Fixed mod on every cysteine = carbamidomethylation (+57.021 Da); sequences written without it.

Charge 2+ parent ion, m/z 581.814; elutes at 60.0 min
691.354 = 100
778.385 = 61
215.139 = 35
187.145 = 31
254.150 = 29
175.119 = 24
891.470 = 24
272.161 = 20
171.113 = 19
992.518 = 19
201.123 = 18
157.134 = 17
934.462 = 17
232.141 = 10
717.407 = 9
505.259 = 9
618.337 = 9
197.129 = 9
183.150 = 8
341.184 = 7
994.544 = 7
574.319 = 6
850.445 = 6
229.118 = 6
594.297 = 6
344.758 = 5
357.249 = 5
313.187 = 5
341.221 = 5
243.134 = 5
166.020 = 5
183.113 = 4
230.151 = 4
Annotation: 171.113 [b2]; 175.119 [y1]; 183.113 [internal LS-H2O]; 187.145 [internal IT-CO]; 197.129 [internal IT-H2O]; 201.123 [internal LS]; 215.139 [internal IT]; 232.141 [y2]; 254.150 [b3-H2O]; 272.161 [b3]; 594.297 [y5]; 691.354 [y6]; 778.385 [y7]; 891.470 [y8]; 992.518 [y9]
Candidate: GITLSPYQAGR
How sure: 0.99
Close rivals: none
PTMs: none
Formula: C51H83N15O16
Theoretical neutral mass: 1161.6142 Da
Explained intensity: 75%
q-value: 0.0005
Observed mass: 1161.613 Da
Residues whose order the peaks leave open: G1-I2, Y7-A9

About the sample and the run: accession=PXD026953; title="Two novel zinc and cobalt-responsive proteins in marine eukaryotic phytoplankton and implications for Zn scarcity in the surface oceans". Recorded for this sample: organism: Thalassiosira pseudonana; strain: CCMP1335; material: whole cells; treatment: cobalt added (no zinc); time: log phase; medium: EDTA-buffered trace metal seawater medium. Digestion enzyme: trypsin. Data were collected on Q Exactive.